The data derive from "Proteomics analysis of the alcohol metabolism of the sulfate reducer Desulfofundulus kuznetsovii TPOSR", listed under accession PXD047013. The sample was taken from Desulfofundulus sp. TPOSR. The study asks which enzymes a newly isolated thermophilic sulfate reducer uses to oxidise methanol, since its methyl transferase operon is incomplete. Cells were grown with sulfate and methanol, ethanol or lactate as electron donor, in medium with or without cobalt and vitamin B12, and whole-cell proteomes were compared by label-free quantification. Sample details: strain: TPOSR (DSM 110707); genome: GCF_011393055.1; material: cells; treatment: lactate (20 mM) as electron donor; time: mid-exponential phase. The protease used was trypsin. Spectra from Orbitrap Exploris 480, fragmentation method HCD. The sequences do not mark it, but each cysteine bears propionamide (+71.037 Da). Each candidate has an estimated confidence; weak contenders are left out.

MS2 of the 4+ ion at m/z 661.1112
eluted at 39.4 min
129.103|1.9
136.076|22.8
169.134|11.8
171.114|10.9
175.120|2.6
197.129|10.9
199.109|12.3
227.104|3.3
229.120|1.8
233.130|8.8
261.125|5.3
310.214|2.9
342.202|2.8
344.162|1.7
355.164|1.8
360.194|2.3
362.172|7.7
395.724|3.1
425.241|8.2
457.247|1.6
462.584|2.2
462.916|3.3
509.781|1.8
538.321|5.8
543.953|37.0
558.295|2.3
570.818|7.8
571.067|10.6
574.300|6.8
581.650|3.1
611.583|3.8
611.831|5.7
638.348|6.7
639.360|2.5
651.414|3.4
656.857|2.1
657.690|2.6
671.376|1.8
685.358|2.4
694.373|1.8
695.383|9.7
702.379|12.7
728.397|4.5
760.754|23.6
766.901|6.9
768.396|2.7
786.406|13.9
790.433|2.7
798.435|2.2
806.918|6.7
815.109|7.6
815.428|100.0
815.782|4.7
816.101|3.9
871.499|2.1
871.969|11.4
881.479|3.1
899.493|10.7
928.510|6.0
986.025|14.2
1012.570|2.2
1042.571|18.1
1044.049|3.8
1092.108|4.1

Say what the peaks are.
imm(Y)	136.08
internal PV-CO	169.13
a2	171.11
y1	175.12
internal PV	197.13
b2	199.11
internal PE	227.10
internal ID	229.12
internal PY-CO	233.13
internal PY	261.13
internal PVI	310.21
internal IDL	342.20
b3-H2O	344.16
internal PEQ	355.16
internal YPV	360.19
b3	362.17
y7++	395.72
internal PVID	425.24
internal PYPV	457.25
y9++	509.78
y14+++	543.95
b5	558.30
y20++++	570.82
y20++++ isotope	571.07
y10++	574.30
y15+++	581.65
y21++++	611.58
y21++++ isotope	611.83
y11++	638.35
internal PVIDLL	651.41
p-NH3++++	656.86
y17+++	657.69
b6	671.38
internal PYPVID	685.36
y18+++	695.38
y12++	702.38
y19+++	728.40
y20+++	760.75
y13++	766.90
b7-H2O	768.40
b7	786.41
y7	790.43
y14-NH3++	806.92
y21+++	815.11
y14++	815.43
a8	871.50
y15++	871.97
b8-H2O	881.48
b8	899.49
y16++	928.51
y17++	986.03
b9	1012.57
y18++	1042.57
y19++	1092.11

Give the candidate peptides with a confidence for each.
TPYPVIDLLPEQKELDRLGGTMR
Match probability: 99%
Other contenders: n/a